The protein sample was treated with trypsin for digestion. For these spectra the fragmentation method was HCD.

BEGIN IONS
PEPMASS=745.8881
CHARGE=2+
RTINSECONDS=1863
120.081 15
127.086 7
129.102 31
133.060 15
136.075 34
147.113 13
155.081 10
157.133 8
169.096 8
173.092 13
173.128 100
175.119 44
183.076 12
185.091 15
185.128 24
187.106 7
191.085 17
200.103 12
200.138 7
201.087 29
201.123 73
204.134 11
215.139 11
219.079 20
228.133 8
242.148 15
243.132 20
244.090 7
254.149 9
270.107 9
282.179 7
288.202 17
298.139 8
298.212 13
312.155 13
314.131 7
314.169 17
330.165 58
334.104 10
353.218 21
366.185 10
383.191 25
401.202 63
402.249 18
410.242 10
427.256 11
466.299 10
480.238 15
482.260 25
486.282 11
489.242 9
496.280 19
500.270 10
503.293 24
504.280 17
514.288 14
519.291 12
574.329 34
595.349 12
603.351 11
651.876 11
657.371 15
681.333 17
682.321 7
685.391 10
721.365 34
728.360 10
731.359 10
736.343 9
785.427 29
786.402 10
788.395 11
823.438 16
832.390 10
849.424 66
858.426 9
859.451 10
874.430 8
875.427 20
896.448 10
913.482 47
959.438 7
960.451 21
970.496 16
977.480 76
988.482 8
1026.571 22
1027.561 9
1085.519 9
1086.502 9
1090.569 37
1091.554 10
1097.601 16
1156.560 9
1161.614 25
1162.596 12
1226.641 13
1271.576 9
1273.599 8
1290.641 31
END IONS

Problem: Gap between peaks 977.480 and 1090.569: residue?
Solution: The spacing comes out at 113.089. That corresponds to leucine or isoleucine (L/I), residue mass 113.084.

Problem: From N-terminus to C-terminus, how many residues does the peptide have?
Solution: 13 residues in total.

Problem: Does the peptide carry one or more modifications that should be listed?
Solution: Yes, namely oxidation on M8.

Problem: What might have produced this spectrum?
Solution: SIEALQQM(+15.99)ATNIR
Estimated confidence: 99%

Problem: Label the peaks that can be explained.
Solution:
155.081: internal AT-H2O
157.133: internal AL-CO
173.092: internal AT
173.128: a2
175.119: y1
183.076: internal EA-H2O
185.128: internal AL
191.085: internal M(+15.99)A-CO
200.138: internal NI-CO
201.087: internal EA
201.123: b2
215.139: internal IE-CO
219.079: internal M(+15.99)A
228.133: internal NI
242.148: internal LQ
243.132: internal IE
288.202: y2
312.155: b3-H2O
314.169: internal IEA
330.165: b3
383.191: b4-H2O
401.202: b4
402.249: y3
427.256: internal IEAL
480.238: y8-H2O²⁺
489.242: y8²⁺
496.280: b5-H2O
503.293: y4
514.288: b5
574.329: y5
657.371: y6-CH4SO
721.365: y6
785.427: y7-CH4SO
832.390: y7-NH3
849.424: y7
913.482: y8-CH4SO
960.451: y8-NH3
977.480: y8
988.482: b9
1026.571: y9-CH4SO
1090.569: y9
1097.601: y10-CH4SO
1161.614: y10
1226.641: y11-CH4SO
1290.641: y11

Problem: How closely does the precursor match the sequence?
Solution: Expected m/z 745.8852; deviation +3.9 ppm.

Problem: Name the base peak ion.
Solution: m/z 173.128 is labelled a2, which refers to the first 2 residues (SI), charge 1+, minus CO.

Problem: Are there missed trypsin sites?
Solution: It has none.